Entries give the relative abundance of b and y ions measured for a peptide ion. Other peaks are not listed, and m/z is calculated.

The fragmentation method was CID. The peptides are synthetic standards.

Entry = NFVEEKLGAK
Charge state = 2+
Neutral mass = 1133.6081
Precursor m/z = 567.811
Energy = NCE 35
m/z|Intensity %|ion
218.150|3|y2
262.119|29|b2
275.171|6|y3
323.200|1|y6^2+
361.187|35|b3
374.187|1|b6^2+
387.721|1|y7^2+
388.255|13|y4
430.729|1|b7^2+
437.256|17|y8^2+
490.230|6|b4
510.790|28|y9^2+
516.350|18|y5
619.272|6|b5
645.393|25|y6
747.367|4|b6
774.436|83|y7
860.451|6|b7
873.504|100|y8
917.473|2|b8
988.510|6|b9
1020.572|2|y9

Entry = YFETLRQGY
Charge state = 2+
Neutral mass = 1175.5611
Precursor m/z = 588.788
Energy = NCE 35
m/z|Intensity %|ion
182.081|5|y1
239.103|7|y2
262.135|1|y4^2+
311.139|46|b2
318.677|1|y5^2+
367.161|9|y3
369.201|1|y6^2+
405.711|1|b6^2+
433.722|3|y7^2+
440.182|19|b3
469.740|4|b7^2+
498.251|18|b8^2+
507.256|10|y8^2+
523.262|56|y4
541.229|10|b4
636.346|36|y5
654.313|12|b5
737.394|58|y6
810.414|26|b6
866.437|100|y7
938.473|13|b7
995.495|10|b8
1013.505|6|y8

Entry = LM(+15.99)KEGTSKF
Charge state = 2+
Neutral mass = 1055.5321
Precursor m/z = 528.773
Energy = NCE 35
m/z|Intensity %|ion
166.086|3|y1
261.127|12|b2
270.145|1|y5^2+
294.181|8|y2
334.666|1|y6^2+
381.213|6|y3
382.186|1|b7^2+
389.222|6|b3
398.714|12|y7^2+
446.234|100|b8^2+
472.231|23|y8^2+
482.261|2|y4
518.264|10|b4
539.282|13|y5
575.286|2|b5
668.325|15|y6
676.333|7|b6
763.365|11|b7
796.420|63|y7
891.460|4|b8
943.455|2|y8

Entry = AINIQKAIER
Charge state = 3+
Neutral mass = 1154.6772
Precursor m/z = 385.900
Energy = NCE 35
m/z|Intensity %|ion
175.119|1|y1
185.128|7|b2
209.126|1|y3^2+
244.645|1|y4^2+
299.171|2|b3
304.162|2|y2
308.692|2|y5^2+
334.708|2|b6^2+
370.227|3|b7^2+
372.722|2|y6^2+
412.255|1|b4
417.246|3|y3
426.769|1|b8^2+
429.264|6|y7^2+
486.285|100|y8^2+
488.283|3|y4
540.314|1|b5
542.827|2|y9^2+
616.378|1|y5
668.409|1|b6
739.446|1|b7
744.436|1|y6
852.530|1|b8
857.520|1|y7

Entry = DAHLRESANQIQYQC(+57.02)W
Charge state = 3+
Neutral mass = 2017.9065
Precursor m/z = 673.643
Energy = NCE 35
m/z|Intensity %|ion
205.097|4|y1
219.111|1|b4^2+
297.161|1|b5^2+
324.130|1|b3
361.683|1|b6^2+
365.128|21|y2
405.199|1|b7^2+
437.214|1|b4
440.717|1|b8^2+
493.186|5|y3
497.739|2|b9^2+
561.768|8|b10^2+
593.315|1|b5
618.310|13|b11^2+
656.250|19|y4
682.339|31|b12^2+
722.358|1|b6
763.871|27|b13^2+
784.308|8|y5
809.390|1|b7
827.900|100|b14^2+
848.399|1|y13^2+
880.427|1|b8
897.392|3|y6
907.916|90|b15^2+
916.928|1|y14^2+
952.447|1|y15^2+
994.470|1|b9
1025.451|1|y7
1122.529|1|b10
1139.494|1|y8
1210.531|1|y9
1235.613|1|b11
1297.563|1|y10
1363.671|1|b12
1426.606|1|y11
1526.735|1|b13

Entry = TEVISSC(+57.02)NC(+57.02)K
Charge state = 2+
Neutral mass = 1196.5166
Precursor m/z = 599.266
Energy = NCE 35
m/z|Intensity %|ion
231.098|36|b2
307.143|2|y2
330.166|48|b3
378.144|1|y6^2+
421.186|6|y3
434.686|2|y7^2+
443.250|29|b4
484.220|15|y8^2+
530.282|11|b5
548.742|1|y9^2+
581.217|21|y4
617.314|2|b6
668.249|31|y5
755.281|100|y6
777.345|3|b7
868.365|65|y7
891.388|2|b8
967.434|50|y8
1051.418|3|b9
1096.476|1|y9

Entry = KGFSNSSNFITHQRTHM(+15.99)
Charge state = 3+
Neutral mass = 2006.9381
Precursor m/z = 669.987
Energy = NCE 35
m/z|Intensity %|ion
303.112|3|y2
311.153|1|b6^2+
333.192|1|b3
344.663|1|y5^2+
354.669|1|b7^2+
404.160|4|y3
411.691|1|b8^2+
413.193|11|y6^2+
420.224|1|b4
463.717|14|y7^2+
485.225|8|b9^2+
520.259|5|y8^2+
534.267|1|b5
560.261|12|y4
592.291|12|b11^2+
593.793|8|y9^2+
621.299|12|b6
650.814|3|y10^2+
660.820|28|b12^2+
688.320|18|y5
694.330|5|y11^2+
708.331|2|b7
724.849|9|b13^2+
737.846|11|y12^2+
794.868|8|y13^2+
802.900|10|b14^2+
822.374|14|b8
825.378|19|y6
838.384|26|y14^2+
853.424|11|b15^2+
911.918|23|y15^2+
921.953|39|b16^2+
926.426|25|y7
940.429|100|y16^2+
969.442|20|b9
1039.510|4|y8
1082.526|8|b10
1183.574|8|b11
1186.579|1|y9
1300.621|1|y10
1320.633|1|b12
1387.654|1|y11
1448.692|1|b13
1474.686|1|y12

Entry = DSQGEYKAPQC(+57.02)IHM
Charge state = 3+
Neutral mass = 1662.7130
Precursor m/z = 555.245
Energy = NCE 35
m/z|Intensity %|ion
203.066|2|b2
280.620|1|y4^2+
287.117|1|y2
331.125|3|b3
388.146|3|b4
393.175|21|y6^2+
400.201|1|y3
404.677|1|b7^2+
428.694|3|y7^2+
440.196|4|b8^2+
492.741|8|y8^2+
517.189|16|b5
560.232|1|y4
574.273|30|y9^2+
632.767|1|b11^2+
638.794|6|y10^2+
667.305|100|y11^2+
680.252|2|b6
688.291|1|y5
689.309|1|b12^2+
731.334|13|y12^2+
757.838|3|b13^2+
774.850|1|y13^2+
785.343|8|y6
808.347|1|b7
856.380|2|y7
879.384|6|b8
976.437|1|b9
984.475|1|y8
1104.496|1|b10
1147.539|1|y9
1264.526|1|b11

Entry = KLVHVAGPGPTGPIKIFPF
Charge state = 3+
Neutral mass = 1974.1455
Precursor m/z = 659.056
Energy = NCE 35
m/z|Intensity %|ion
242.186|1|b2
263.139|19|y2
289.195|1|b5^2+
324.713|1|b6^2+
326.197|1|y5^2+
341.255|1|b3
353.224|1|b7^2+
382.739|1|y6^2+
401.750|1|b8^2+
410.207|4|y3
430.261|2|b9^2+
431.265|3|y7^2+
459.776|1|y8^2+
478.314|4|b4
478.787|4|b10^2+
510.300|1|y9^2+
523.292|1|y4
529.311|6|b11^2+
557.822|18|b12^2+
558.826|8|y10^2+
577.382|5|b5
587.337|1|y11^2+
606.348|1|b13^2+
635.863|5|y12^2+
648.419|4|b6
651.386|1|y5
662.890|1|b14^2+
664.374|1|y13^2+
699.893|3|y14^2+
705.441|3|b7
726.938|2|b15^2+
749.427|2|y15^2+
764.471|1|y6
783.480|12|b16^2+
802.493|1|b8
817.956|5|y16^2+
857.014|100|b17^2+
859.515|7|b9
861.523|12|y7
867.490|2|y17^2+
905.541|2|b18^2+
918.545|7|y8
924.033|1|y18^2+
956.568|1|b10
1019.592|1|y9
1057.615|1|b11
1114.637|1|b12
1116.645|2|y10
1173.667|1|y11
1270.719|1|y12
1324.774|1|b14
1327.741|1|y13
1398.778|1|y14

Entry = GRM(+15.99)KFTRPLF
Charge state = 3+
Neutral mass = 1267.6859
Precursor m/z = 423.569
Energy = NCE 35
m/z|Intensity %|ion
166.086|25|y1
181.086|1|b3^2+
214.130|3|b2
245.134|4|b4^2+
279.170|4|y2
317.190|1|y5^2+
318.668|24|b5^2+
361.165|4|b3
376.223|4|y3
390.724|25|y6^2+
447.242|12|b7^2+
454.771|1|y7^2+
489.260|24|b4
495.769|3|b8^2+
528.289|3|y8^2+
532.324|11|y4
552.311|100|b9^2+
606.340|1|y9^2+
633.372|40|y5
636.329|1|b5
737.376|1|b6
780.440|10|y6
908.535|1|y7